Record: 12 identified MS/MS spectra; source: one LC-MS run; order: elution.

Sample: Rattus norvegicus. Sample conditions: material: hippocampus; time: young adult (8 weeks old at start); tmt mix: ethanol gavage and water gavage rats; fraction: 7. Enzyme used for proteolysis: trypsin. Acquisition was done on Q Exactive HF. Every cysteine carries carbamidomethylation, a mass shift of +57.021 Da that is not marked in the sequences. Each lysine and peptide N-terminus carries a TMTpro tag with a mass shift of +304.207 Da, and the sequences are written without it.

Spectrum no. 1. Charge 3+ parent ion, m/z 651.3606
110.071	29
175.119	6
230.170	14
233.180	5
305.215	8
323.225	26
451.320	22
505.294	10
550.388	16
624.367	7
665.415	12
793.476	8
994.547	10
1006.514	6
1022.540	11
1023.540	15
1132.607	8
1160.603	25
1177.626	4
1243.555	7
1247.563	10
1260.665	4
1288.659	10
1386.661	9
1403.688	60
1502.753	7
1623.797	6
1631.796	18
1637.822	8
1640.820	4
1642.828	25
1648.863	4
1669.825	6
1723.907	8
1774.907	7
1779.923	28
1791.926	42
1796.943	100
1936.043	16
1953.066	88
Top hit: RFPGMEHQDVK (90%)
Chemical formula: C74[13C]14H140N20[15N]4O23S
Intensity explained: 16%
Bonds covered: 5 of 10
Ion assignments: 451.320 [y1], 550.388 [y2], 665.415 [y3], 793.476 [y4], 1022.540 [b6], 994.547 [a6], 110.071 [imm(H)], 305.215 [whole tag]

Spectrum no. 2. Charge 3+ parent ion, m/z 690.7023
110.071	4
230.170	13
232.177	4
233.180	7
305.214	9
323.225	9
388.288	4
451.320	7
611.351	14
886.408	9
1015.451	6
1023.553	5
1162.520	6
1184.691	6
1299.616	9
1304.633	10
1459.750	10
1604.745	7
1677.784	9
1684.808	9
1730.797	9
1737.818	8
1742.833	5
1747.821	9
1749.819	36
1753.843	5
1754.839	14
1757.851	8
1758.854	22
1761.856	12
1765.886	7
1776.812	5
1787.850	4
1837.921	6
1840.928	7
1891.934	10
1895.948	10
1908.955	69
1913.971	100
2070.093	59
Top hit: GNKFECDCK (90%)
Chemical formula: C70[13C]21H147N17[15N]6O26S2
Intensity explained: 22%
Bonds covered: 5 of 8
Ion assignments: 451.320 [y1], 611.351 [y2], 886.408 [y4], 1015.451 [y5], 1162.520 [y6], 1184.691 [b5], 1459.750 [b7], 2070.093 [precursor], 305.214 [whole tag]

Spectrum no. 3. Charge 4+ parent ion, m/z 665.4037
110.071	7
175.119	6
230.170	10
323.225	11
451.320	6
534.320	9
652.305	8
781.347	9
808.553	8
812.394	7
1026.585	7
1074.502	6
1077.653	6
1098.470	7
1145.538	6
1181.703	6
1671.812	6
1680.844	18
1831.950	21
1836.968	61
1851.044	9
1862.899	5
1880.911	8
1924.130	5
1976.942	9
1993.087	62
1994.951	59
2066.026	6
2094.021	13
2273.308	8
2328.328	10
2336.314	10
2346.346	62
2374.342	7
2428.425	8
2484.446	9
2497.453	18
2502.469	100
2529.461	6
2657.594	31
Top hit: AKPGDEGKVEQGVK (90%)
Chemical formula: C93[13C]28H204N22[15N]8O34
Intensity explained: 5%
Bonds covered: 4 of 13
Ion assignments: 451.320 [y1], 1851.044 [y12], 808.553 [b2], 1077.653 [b5], 1924.130 [b10]

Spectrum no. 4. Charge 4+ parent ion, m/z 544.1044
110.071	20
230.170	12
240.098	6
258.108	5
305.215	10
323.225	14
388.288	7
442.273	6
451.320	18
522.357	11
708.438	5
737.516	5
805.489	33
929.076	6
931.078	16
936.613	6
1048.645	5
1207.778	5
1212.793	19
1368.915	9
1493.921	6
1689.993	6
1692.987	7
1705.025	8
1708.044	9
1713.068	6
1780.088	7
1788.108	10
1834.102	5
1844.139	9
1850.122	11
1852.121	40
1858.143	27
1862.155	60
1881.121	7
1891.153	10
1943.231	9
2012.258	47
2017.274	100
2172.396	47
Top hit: KAQKPWAK (90%)
Chemical formula: C77[13C]28H173N17[15N]8O22
Intensity explained: 15%
Bonds covered: 6 of 7
Ion assignments: 451.320 [y1], 522.357 [y2], 708.438 [y3], 805.489 [y4], 737.516 [b1], 936.613 [b3], 1368.915 [b4], 305.215 [whole tag]

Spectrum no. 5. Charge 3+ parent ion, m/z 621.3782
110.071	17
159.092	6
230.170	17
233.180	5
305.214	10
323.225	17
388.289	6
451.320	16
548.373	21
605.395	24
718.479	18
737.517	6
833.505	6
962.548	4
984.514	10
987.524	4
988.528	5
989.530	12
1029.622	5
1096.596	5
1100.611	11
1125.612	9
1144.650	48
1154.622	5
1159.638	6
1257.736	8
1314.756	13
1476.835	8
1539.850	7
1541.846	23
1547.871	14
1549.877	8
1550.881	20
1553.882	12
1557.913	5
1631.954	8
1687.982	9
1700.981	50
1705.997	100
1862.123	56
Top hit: KYEDIGPK (99%)
Chemical formula: C67[13C]21H143N13[15N]6O23
Intensity explained: 38%
Bonds covered: 7 of 7
Ion assignments: 451.320 [y1], 548.373 [y2], 605.395 [y3], 718.479 [y4], 833.505 [y5], 962.548 [y6], 1125.612 [y7], 737.517 [b1], 1029.622 [b3], 1144.650 [b4], 1257.736 [b5], 1314.756 [b6], 1862.123 [precursor], 305.214 [whole tag]

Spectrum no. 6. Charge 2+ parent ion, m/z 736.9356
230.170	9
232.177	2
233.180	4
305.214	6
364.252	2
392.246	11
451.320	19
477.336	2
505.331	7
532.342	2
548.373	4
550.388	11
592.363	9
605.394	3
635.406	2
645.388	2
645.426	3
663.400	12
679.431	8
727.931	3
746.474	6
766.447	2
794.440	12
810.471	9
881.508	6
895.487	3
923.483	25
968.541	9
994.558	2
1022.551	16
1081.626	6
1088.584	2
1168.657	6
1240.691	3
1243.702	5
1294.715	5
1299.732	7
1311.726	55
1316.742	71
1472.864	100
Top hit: SLSAMEVK (99%)
Chemical formula: C52[13C]14H115N11[15N]4O19S
Intensity explained: 60%
Bonds covered: 7 of 7
Ion assignments: 451.320 [y1], 550.388 [y2], 679.431 [y3], 810.471 [y4], 881.508 [y5], 968.541 [y6], 1081.626 [y7], 392.246 [b1], 505.331 [b2], 592.363 [b3], 663.400 [b4], 794.440 [b5], 923.483 [b6], 1022.551 [b7], 645.388 [b4-H2O], 364.252 [a1], 477.336 [a2], 635.406 [a4], 766.447 [a5], 895.487 [a6], 994.558 [a7], 727.931 [precursor-H2O(2+)], 1472.864 [precursor], 305.214 [whole tag]

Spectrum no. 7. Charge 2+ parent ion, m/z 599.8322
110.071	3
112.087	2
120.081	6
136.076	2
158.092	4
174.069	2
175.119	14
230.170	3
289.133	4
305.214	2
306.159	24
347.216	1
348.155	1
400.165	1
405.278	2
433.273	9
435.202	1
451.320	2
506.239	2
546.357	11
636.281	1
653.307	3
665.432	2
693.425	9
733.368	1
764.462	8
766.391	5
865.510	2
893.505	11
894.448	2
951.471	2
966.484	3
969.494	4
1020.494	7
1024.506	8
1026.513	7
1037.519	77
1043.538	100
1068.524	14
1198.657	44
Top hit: QLFAEMR (99%)
Chemical formula: C47[13C]7H88N12[15N]2O14S
Intensity explained: 41%
Bonds covered: 6 of 6
Ion assignments: 175.119 [y1], 306.159 [y2], 435.202 [y3], 506.239 [y4], 653.307 [y5], 766.391 [y6], 433.273 [b1], 546.357 [b2], 693.425 [b3], 764.462 [b4], 893.505 [b5], 158.092 [y1-NH3], 289.133 [y2-NH3], 636.281 [y5-NH3], 405.278 [a1], 665.432 [a3], 865.510 [a5], 1198.657 [precursor], 348.155 [int. FAE], 112.087 [imm(R-NH3)], 120.081 [imm(F)], 305.214 [whole tag]

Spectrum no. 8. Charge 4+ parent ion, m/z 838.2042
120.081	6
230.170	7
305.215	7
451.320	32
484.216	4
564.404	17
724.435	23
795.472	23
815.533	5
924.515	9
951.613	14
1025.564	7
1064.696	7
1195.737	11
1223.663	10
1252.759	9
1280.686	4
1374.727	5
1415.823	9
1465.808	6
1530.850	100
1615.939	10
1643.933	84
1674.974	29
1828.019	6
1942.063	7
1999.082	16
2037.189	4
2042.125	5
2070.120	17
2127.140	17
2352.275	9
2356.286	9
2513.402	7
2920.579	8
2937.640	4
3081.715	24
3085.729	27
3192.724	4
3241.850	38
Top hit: KVDIMGYDLPSGGGAGPTTEACLK (99%)
Chemical formula: C128[13C]21H244N30[15N]6O45S2
Intensity explained: 69%
Bonds covered: 18 of 23
Ion assignments: 451.320 [y1], 564.404 [y2], 724.435 [y3], 795.472 [y4], 924.515 [y5], 1025.564 [y6], 1223.663 [y8], 1280.686 [y9], 951.613 [b3], 1064.696 [b4], 1195.737 [b5], 1252.759 [b6], 1415.823 [b7], 1530.850 [b8], 1643.933 [b9], 1828.019 [b11], 1942.063 [b13], 1999.082 [b14], 2070.120 [b15], 2127.140 [b16], 1615.939 [a9], 2042.125 [a15], 305.215 [whole tag]

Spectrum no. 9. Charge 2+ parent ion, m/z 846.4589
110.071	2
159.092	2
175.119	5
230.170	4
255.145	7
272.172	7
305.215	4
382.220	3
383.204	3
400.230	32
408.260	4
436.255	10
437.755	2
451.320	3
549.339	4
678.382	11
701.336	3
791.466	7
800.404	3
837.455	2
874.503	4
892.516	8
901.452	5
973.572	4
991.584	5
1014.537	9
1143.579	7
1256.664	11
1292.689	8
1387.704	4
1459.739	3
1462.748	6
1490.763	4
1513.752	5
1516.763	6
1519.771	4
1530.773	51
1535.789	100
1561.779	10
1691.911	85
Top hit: MLEITVWDQPR (99%)
Chemical formula: C70[13C]7H123N17[15N]2O21S
Intensity explained: 56%
Bonds covered: 9 of 10
Ion assignments: 175.119 [y1], 272.172 [y2], 400.230 [y3], 701.336 [y5], 800.404 [y6], 901.452 [y7], 1014.537 [y8], 1143.579 [y9], 1256.664 [y10], 436.255 [b1], 549.339 [b2], 678.382 [b3], 791.466 [b4], 892.516 [b5], 991.584 [b6], 1292.689 [b8], 255.145 [y2-NH3], 382.220 [y3-H2O], 383.204 [y3-NH3], 874.503 [b5-H2O], 973.572 [b6-H2O], 408.260 [a1], 837.455 [precursor-H2O(2+)], 1691.911 [precursor], 159.092 [imm(W)], 305.215 [whole tag]

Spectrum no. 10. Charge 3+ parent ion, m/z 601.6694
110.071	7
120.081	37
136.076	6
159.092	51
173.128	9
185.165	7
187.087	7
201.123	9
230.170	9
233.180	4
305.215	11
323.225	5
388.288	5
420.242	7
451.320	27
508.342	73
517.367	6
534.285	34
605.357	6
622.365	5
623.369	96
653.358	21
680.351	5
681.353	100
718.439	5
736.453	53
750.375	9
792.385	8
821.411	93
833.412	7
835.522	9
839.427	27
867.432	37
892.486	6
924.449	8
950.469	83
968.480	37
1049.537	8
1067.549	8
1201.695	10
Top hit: DGGFWTVIDGK (99%)
Chemical formula: C71[13C]14H129N15[15N]4O23
Intensity explained: 75%
Bonds covered: 9 of 10
Ion assignments: 451.320 [y1], 508.342 [y2], 623.369 [y3], 736.453 [y4], 835.522 [y5], 420.242 [b1], 534.285 [b3], 681.353 [b4], 867.432 [b5], 968.480 [b6], 1067.549 [b7], 605.357 [y3-H2O], 718.439 [y4-H2O], 950.469 [b6-H2O], 1049.537 [b7-H2O], 653.358 [a4], 173.128 [int. TV-CO], 201.123 [int. TV], 120.081 [imm(F)], 159.092 [imm(W)], 305.215 [whole tag]

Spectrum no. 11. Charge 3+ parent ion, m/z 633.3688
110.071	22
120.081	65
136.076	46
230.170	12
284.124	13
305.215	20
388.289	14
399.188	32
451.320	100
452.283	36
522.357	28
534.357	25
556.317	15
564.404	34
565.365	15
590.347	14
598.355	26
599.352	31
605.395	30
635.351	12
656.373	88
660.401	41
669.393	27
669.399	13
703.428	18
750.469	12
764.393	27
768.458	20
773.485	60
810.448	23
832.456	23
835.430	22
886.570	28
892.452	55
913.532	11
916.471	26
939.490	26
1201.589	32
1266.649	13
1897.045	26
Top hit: GCLEAGLESLLK (99%)
Chemical formula: C71[13C]14H146N16[15N]4O25S
Intensity explained: 23%
Bonds covered: 6 of 11
Ion assignments: 451.320 [y1], 564.404 [y2], 635.351 [b3], 764.393 [b4], 835.430 [b5], 892.452 [b6], 305.215 [whole tag]

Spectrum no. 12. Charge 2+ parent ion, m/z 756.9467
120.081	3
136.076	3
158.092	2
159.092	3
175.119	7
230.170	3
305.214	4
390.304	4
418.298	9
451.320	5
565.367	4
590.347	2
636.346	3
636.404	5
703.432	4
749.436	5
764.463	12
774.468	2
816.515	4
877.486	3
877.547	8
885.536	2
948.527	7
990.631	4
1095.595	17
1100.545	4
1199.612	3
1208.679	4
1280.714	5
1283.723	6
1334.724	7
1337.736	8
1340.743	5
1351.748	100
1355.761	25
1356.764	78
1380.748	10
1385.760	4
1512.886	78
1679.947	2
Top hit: LFAQLLQGYR (99%)
Chemical formula: C65[13C]7H114N16[15N]2O17
Intensity explained: 38%
Bonds covered: 7 of 9
Ion assignments: 175.119 [y1], 636.346 [y5], 749.436 [y6], 877.486 [y7], 948.527 [y8], 1095.595 [y9], 418.298 [b1], 565.367 [b2], 636.404 [b3], 764.463 [b4], 877.547 [b5], 990.631 [b6], 158.092 [y1-NH3], 390.304 [a1], 1512.886 [precursor], 120.081 [imm(F)], 136.076 [imm(Y)], 305.214 [whole tag]